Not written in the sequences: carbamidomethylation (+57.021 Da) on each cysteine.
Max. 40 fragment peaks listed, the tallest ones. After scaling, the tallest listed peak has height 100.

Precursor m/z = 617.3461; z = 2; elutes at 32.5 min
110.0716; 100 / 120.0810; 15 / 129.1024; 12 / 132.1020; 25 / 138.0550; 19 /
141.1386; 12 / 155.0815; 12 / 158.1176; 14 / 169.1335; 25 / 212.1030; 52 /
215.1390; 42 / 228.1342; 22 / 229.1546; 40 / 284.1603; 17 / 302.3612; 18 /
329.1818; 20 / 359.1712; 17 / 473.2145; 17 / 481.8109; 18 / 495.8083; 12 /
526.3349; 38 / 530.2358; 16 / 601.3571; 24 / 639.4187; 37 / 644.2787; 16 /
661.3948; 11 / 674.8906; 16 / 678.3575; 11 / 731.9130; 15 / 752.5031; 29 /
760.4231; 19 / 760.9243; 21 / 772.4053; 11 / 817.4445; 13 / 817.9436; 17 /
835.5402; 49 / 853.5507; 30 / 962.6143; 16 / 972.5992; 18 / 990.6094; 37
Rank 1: LANEHIVVEPL
Confidence: toss-up, 40%
Other contenders: other (toss-up, 60%)
Observed mass: 1232.678 Da
Ions assigned:
110.0716; 100 [immonium H] / 120.0810; 15 [none] / 129.1024; 12 [none] / 132.1020; 25 [y(1)] / 138.0550; 19 [none] /
141.1386; 12 [none] / 155.0815; 12 [none] / 158.1176; 14 [none] / 169.1335; 25 [none] / 212.1030; 52 [none] /
215.1390; 42 [none] / 228.1342; 22 [none] / 229.1546; 40 [y(2)] / 284.1603; 17 [none] / 302.3612; 18 [none] /
329.1818; 20 [none] / 359.1712; 17 [none] / 473.2145; 17 [none] / 481.8109; 18 [none] / 495.8083; 12 [none] /
526.3349; 38 [none] / 530.2358; 16 [none] / 601.3571; 24 [none] / 639.4187; 37 [none] / 644.2787; 16 [none] /
661.3948; 11 [none] / 674.8906; 16 [none] / 678.3575; 11 [b(6)] / 731.9130; 15 [none] / 752.5031; 29 [none] /
760.4231; 19 [none] / 760.9243; 21 [none] / 772.4053; 11 [none] / 817.4445; 13 [none] / 817.9436; 17 [none] /
835.5402; 49 [none] / 853.5507; 30 [none] / 962.6143; 16 [none] / 972.5992; 18 [none] / 990.6094; 37 [none]

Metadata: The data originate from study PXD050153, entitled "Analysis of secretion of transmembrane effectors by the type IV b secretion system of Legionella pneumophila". The analysed material came from Legionella pneumophila. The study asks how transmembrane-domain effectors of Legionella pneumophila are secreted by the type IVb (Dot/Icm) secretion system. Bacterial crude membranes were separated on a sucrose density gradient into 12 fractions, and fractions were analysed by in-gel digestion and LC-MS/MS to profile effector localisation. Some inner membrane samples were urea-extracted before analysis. The proteins had been digested by trypsin. Fragment spectra were generated by HCD and measured on Q Exactive.